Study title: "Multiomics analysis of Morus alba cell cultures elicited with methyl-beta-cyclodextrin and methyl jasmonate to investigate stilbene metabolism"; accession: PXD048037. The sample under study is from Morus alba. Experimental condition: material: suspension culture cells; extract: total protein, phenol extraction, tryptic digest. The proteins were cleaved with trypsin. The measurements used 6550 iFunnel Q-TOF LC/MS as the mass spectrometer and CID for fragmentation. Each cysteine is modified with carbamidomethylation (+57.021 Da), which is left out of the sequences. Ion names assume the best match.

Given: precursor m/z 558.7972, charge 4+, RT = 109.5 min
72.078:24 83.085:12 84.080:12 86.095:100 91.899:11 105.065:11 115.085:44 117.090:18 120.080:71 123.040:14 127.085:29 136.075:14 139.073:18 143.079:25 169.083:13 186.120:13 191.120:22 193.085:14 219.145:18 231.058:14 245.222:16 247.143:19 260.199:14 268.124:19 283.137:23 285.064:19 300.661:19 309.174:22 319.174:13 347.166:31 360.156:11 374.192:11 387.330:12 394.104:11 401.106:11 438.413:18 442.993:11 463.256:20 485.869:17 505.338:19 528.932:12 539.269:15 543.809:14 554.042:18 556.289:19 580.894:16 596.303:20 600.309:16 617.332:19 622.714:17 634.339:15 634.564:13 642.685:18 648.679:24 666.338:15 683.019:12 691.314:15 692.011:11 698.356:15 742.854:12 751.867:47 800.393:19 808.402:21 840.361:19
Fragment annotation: no assignments
Candidates: not identified